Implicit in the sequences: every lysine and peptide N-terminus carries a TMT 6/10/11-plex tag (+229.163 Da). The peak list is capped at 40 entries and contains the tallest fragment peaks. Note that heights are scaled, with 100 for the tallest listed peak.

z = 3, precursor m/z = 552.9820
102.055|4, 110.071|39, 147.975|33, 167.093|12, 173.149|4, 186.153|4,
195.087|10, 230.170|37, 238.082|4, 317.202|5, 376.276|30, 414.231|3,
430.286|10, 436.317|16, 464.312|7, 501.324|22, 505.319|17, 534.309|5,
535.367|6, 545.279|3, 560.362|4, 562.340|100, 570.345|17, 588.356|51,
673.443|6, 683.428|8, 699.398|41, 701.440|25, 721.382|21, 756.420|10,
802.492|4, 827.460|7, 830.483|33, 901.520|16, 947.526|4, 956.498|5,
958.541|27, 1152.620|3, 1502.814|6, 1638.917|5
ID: SLASIEAGHGEK
P(correct): 0.99
Runners-up: none found
Modified residues: only the fixed ones
Elemental formula: C66[13C]8H123N17[15N]2O23
Calculated monoisotopic mass: 1655.9248 Da
Mass error: -0.4 ppm
Explained intensity: 82%
Backbone bonds with an ion: 11 of 11
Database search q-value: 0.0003
Precursor neutral mass: 1655.924 Da
Residues the ladder does not order: none
What each peak is: imm(E) = 102.055, imm(H) = 110.071, internal GH-CO = 167.093, internal GH = 195.087, whole tag = 230.170, b1 = 317.202, y1 = 376.276, y6 2+ = 414.231, b2 = 430.286, b3 = 501.324, y2 = 505.319, a4 = 560.362, y3 = 562.340, b4-H2O = 570.345, b4 = 588.356, a5 = 673.443, b5-H2O = 683.428, y4 = 699.398, b5 = 701.440, y5 = 756.420, a6 = 802.492, y6 = 827.460, b6 = 830.483, b7 = 901.520, y7 = 956.498, b8 = 958.541, b10 = 1152.620

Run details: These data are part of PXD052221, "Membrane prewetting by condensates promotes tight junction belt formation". Species sampled: Canis lupus familiaris. Conditions of this sample: strain: MDCK-II. For digestion, trypsin was used. Tandem mass spectra were obtained on Orbitrap Fusion Lumos.